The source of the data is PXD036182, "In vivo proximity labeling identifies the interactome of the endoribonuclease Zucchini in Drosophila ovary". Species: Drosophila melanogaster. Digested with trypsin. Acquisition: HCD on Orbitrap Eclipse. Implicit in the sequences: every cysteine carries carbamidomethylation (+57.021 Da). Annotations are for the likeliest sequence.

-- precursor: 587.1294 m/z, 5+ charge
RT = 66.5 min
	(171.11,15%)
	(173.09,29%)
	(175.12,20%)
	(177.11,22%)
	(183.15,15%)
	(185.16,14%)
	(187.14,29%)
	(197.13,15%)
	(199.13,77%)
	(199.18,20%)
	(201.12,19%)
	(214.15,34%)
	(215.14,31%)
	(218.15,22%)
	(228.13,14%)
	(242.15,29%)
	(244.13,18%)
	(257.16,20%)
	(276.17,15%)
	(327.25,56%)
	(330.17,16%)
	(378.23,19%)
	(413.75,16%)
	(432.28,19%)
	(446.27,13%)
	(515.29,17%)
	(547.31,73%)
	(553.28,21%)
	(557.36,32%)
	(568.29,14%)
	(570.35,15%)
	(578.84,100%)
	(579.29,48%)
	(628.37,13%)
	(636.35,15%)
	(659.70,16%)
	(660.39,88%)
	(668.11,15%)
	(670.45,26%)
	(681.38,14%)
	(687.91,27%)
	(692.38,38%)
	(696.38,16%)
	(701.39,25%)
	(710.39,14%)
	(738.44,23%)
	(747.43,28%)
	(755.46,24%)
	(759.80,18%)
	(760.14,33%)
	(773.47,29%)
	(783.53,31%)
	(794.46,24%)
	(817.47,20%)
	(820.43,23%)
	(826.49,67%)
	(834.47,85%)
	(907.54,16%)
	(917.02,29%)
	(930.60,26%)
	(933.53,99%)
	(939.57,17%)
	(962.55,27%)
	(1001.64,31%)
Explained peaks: 218.15 [y2 +AK], 432.28 [y4 +TI], 547.31 [y5 +D], 660.39 [y6 +L], 773.47 [y7 +L], 834.47 [y15^2], 215.14 [b2 +IT], 747.43 [b6], 201.12 [y2-NH3], 378.23 [y7-H2O^2], 413.75 [y8-H2O^2], 636.35 [y12-H2O^2], 197.13 [b2-H2O], 692.38 [b11-H2O^2], 187.14 [a2], 330.17 [internal LDT]
Best candidate: ITKFEKEFLQHIKTSEQALLDTIAK
P(correct): 90%
Modified residues: none; Chemical formula: C134H219N33O40; Calculated monoisotopic mass: 2930.6117 Da; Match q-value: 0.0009; Order taken from the database: I1-T2, K3-K6, E7-Q10, H11-A18, T22-I23, A24-K25
Further peaks fit a co-eluting peptide: TAAFLLPILSK, 2+, precursor 587.37. Ions: 173.09 [b2], 244.13 [b3], 557.36 [y5], 670.45 [y6], 783.53 [y7], 930.60 [y8], 1001.64 [y9]